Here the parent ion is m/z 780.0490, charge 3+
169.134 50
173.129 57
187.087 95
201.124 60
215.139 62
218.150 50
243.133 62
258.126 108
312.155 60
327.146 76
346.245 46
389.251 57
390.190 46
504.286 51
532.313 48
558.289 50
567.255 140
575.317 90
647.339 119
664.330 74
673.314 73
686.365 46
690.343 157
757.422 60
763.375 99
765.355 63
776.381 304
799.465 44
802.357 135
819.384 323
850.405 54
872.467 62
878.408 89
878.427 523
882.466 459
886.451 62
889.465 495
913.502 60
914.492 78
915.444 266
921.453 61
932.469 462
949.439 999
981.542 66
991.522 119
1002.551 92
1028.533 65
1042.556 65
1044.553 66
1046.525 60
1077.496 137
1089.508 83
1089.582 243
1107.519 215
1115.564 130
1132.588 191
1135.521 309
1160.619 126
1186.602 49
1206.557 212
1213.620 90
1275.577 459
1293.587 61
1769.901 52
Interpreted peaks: 201.124 [y2-NH3] | 215.139 [int(IE-CO)] | 218.150 [y2] | 243.133 [int(IE)] | 258.126 [int(AW)] | 312.155 [int(DPV)] | 389.251 [y3] | 504.286 [y4] | 558.289 [y5-NH3] | 567.255 [b5] | 575.317 [y5] | 673.314 [y6-NH3] | 690.343 [y6] | 763.375 [b7] | 802.357 [y7-NH3] | 819.384 [y7] | 850.405 [a8] | 878.408 [b8] | 886.451 [y16++] | 915.444 [y8-NH3] | 932.469 [y8] | 949.439 [b9] | 1028.533 [y9-NH3] | 1107.519 [a10] | 1115.564 [y10-NH3] | 1132.588 [y10] | 1135.521 [b10] | 1186.602 [y11-NH3] | 1206.557 [b11] | 1275.577 [b12-H2O] | 1293.587 [b12]
Peptide: VQHSDPVDAWASIIEDADK(carb)AK (0.90)
Modifications: carbamylation on K19
Precursor error: +0.6 ppm
Share of listed intensity explained: 56%
Cleavages seen: 14 of 20
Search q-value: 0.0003
Observed mass: 2337.125 Da
Order not fixed by the main ion series: V1-D5, P6-V7, A20-K21

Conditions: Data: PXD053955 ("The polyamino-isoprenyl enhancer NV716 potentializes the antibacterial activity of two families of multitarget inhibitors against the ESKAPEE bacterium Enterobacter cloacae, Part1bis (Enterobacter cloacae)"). Sample origin: Enterobacter cloacae. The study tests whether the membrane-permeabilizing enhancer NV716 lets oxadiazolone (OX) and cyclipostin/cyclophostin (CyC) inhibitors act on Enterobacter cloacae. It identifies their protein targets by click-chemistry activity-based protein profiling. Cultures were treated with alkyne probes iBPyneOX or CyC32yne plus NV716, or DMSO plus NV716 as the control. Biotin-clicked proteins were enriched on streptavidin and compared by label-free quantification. Conditions of this sample: strain: ATCC 23355; material: cell lysate; extract: streptavidin enrichment of click-labelled proteins. The proteins underwent trypsin digestion. Spectra from Q Exactive Plus. Note that fragments of known charge are reported as if singly charged.